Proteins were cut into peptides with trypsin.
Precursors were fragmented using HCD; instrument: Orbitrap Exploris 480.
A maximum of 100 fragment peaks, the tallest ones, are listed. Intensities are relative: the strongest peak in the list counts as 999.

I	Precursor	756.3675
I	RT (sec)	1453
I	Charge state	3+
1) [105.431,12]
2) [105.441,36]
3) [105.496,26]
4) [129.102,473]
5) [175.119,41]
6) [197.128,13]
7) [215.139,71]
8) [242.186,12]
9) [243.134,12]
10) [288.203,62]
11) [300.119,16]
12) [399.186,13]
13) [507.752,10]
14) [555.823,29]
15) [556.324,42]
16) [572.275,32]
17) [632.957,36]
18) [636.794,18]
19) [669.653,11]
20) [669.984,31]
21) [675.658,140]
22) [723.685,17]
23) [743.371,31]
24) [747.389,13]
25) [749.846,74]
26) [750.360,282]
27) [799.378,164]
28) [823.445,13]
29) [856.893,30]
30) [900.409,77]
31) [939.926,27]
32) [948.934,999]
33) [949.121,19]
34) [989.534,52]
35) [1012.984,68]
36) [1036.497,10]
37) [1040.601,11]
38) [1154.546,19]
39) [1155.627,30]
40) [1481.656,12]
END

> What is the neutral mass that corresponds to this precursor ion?
Neutral mass = 3 × (m/z − 1.00728) = 2266.081 Da.

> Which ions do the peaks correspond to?
175.119	y1 +R
743.371	y5
507.752	y7²⁺ +RD
572.275	y8²⁺ +E
636.794	y9²⁺ +E
749.846	y11²⁺ +PE
799.378	y12²⁺ +V
856.893	y13²⁺ +D
900.409	y14²⁺ +S
948.934	y15²⁺ +P
632.957	y15³⁺
1012.984	y16²⁺ +K
675.658	y16³⁺
243.134	b2 +EI
1481.656	y11-NH3
939.926	y15-H2O²⁺
215.139	a2
750.360	p-H2O³⁺
197.128	internal VP
242.186	internal IK
300.119	internal PSD
399.186	internal PSDV

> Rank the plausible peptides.
EIKPSDVPEEERDYYLER (firm, 99%)